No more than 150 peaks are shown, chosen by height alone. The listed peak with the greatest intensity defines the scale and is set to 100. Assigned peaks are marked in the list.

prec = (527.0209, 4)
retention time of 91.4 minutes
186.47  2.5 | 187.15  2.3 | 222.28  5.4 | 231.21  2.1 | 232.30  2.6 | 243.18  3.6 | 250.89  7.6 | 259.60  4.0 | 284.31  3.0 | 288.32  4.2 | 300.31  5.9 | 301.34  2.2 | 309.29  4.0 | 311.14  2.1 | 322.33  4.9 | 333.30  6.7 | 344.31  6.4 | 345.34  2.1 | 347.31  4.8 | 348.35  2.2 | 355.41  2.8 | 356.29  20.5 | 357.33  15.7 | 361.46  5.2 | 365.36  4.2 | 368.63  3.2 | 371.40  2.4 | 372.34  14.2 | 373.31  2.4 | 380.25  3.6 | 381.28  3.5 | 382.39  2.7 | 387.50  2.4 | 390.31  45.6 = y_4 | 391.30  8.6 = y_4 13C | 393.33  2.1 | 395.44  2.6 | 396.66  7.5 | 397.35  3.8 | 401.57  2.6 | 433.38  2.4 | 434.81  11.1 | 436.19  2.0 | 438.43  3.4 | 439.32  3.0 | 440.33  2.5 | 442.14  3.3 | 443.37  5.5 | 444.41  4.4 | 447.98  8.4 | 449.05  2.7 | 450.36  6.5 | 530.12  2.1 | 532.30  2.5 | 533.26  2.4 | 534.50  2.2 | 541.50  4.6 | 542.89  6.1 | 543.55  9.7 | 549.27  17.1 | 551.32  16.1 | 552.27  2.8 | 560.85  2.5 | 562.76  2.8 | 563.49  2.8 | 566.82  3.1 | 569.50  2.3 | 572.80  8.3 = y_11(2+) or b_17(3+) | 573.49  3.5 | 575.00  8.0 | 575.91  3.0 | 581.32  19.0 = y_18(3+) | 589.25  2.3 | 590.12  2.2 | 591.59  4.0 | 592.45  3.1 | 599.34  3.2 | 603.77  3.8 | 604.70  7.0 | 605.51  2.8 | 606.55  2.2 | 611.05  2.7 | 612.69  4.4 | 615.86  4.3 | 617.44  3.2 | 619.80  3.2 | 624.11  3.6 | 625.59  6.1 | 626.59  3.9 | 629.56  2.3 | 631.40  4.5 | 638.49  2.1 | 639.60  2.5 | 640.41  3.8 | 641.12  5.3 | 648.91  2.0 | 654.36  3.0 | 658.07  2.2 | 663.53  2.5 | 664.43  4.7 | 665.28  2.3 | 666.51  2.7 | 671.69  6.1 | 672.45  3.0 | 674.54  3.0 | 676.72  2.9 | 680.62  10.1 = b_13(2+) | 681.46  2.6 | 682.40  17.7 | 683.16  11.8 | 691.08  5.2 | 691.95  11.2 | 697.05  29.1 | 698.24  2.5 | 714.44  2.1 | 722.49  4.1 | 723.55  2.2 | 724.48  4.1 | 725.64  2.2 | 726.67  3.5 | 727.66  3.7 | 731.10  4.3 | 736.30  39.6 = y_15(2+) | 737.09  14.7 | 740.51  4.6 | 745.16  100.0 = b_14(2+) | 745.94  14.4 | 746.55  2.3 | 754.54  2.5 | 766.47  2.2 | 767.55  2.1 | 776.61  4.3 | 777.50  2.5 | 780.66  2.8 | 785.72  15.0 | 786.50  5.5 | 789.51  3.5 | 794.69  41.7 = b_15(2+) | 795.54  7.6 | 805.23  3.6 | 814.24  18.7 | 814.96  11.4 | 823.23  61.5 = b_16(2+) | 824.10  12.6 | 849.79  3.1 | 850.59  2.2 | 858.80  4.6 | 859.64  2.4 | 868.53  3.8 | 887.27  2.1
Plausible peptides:
- QVHPGDGTGLHFLEVGAGTGR [99%]
PTMs: none
Chemical formula: C91H141N29O29
Intensity explained: 32%
Bond coverage: 7 of 20
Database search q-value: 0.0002
From protein: Ubiquinone/menaquinone biosynthesis protein (Bd2350, Q6MKN8)
Protein's organism: Bdellovibrio bacteriovorus
Neutral mass: 2104.054 Da
Order not fixed by the main ion series: Q1-H3, P4-D6, G7-L13, G18-R21

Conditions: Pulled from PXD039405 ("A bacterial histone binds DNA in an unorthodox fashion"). The sample: organism: Bdellovibrio bacteriovorus; material: cells; extract: sucrose gradient top fraction (soluble cytosolic proteins); method: LTQ Orbitrap Velos, CID, 120 min stepped gradient. Digestion of the proteins employed trypsin. Note that fragmentation was by CID. MS2 resolution: low (0.5 m/z tolerance).